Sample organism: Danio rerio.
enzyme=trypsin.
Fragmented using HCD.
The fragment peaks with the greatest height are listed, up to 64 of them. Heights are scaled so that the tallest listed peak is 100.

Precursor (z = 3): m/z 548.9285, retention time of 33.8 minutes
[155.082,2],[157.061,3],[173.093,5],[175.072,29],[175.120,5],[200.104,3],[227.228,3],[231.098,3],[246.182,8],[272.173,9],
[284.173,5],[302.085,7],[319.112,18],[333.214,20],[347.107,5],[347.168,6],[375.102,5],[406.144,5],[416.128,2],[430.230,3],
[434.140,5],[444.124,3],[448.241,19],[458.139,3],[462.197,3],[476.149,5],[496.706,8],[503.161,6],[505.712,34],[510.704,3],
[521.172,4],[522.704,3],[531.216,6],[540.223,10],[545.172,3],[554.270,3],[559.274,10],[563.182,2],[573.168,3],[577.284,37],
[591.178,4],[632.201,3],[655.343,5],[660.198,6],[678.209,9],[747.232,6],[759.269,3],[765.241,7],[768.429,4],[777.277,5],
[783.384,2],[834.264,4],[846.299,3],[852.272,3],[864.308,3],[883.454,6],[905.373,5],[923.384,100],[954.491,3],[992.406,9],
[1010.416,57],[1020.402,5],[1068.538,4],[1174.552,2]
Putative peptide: ATSSTENADIEEIHK
Reliability: 0.90
Bonds covered: 7 of 14
Protein match: Myosin phosphatase Rho-interacting protein isoform X1 (mprip, A0AC58GWG1)
Position in protein: 1531-1545
Species: Danio rerio
Order not shown by the fragments: A1-T2, S3-E6, E11-I13, H14-K15
Fragment ions:
[155.082,2] [b2-H2O],[157.061,3] [?],[173.093,5] [b2],[175.072,29] [?],[175.120,5] [?],[200.104,3] [?],[227.228,3] [?],[231.098,3] [?],[246.182,8] [?],[272.173,9] [?],
[284.173,5] [y2],[302.085,7] [?],[319.112,18] [?],[333.214,20] [?],[347.107,5] [?],[347.168,6] [?],[375.102,5] [?],[406.144,5] [?],[416.128,2] [?],[430.230,3] [?],
[434.140,5] [?],[444.124,3] [?],[448.241,19] [?],[458.139,3] [?],[462.197,3] [?],[476.149,5] [?],[496.706,8] [?],[503.161,6] [?],[505.712,34] [?],[510.704,3] [?],
[521.172,4] [?],[522.704,3] [?],[531.216,6] [?],[540.223,10] [?],[545.172,3] [?],[554.270,3] [?],[559.274,10] [?],[563.182,2] [?],[573.168,3] [?],[577.284,37] [?],
[591.178,4] [?],[632.201,3] [?],[655.343,5] [y5],[660.198,6] [?],[678.209,9] [?],[747.232,6] [?],[759.269,3] [?],[765.241,7] [?],[768.429,4] [y6],[777.277,5] [?],
[783.384,2] [?],[834.264,4] [?],[846.299,3] [?],[852.272,3] [?],[864.308,3] [?],[883.454,6] [y7],[905.373,5] [?],[923.384,100] [?],[954.491,3] [y8],[992.406,9] [?],
[1010.416,57] [?],[1020.402,5] [?],[1068.538,4] [y9],[1174.552,2] [?]